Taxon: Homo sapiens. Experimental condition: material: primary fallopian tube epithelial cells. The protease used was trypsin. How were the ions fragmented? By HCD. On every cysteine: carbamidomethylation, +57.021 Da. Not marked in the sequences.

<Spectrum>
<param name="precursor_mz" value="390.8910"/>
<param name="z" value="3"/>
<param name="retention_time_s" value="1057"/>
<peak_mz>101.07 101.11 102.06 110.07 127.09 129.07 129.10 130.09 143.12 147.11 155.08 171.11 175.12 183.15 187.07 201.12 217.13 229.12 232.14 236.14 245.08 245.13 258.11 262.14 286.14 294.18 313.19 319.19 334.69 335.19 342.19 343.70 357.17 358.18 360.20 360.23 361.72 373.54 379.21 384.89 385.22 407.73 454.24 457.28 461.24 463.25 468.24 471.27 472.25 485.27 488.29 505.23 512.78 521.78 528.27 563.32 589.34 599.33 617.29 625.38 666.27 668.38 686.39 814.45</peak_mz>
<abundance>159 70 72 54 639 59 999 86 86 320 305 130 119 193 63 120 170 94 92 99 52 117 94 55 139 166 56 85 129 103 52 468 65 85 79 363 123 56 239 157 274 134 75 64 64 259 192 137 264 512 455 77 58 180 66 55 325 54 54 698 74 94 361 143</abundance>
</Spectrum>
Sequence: KVEGAPTQGRK
Estimated confidence: 0.99
PTMs: none; Mass error: -0.4 ppm; Intensity explained: 64%; Organism: Homo sapiens; Observed mass: 1169.651 Da
Marked peaks:
m/z 101.07: Imm-Q
m/z 101.11: a1
m/z 102.06: Imm-E
m/z 129.07: internal-GA
m/z 129.10: y1-H2O
m/z 130.09: y1-NH3
m/z 147.11: y1
m/z 187.07: internal-EG
m/z 201.12: internal-VE-CO
m/z 229.12: internal-VE
m/z 236.14: y4-NH3++
m/z 258.11: internal-EGA
m/z 286.14: internal-VEG
m/z 334.69: y6-H2O++
m/z 335.19: y6-NH3++
m/z 342.19: b7++
m/z 343.70: y6++
m/z 357.17: internal-VEGA
m/z 360.23: y3
m/z 384.89: precursor-H2O+++
m/z 385.22: precursor-NH3+++
m/z 407.73: y8++
m/z 457.28: a5
m/z 463.25: y9-H2O++
m/z 468.24: b5-NH3
m/z 471.27: y4-NH3
m/z 472.25: y9++
m/z 485.27: b5
m/z 488.29: y4
m/z 512.78: b10++
m/z 521.78: y10++
m/z 589.34: y5
m/z 668.38: y6-H2O
m/z 686.39: y6
m/z 814.45: y8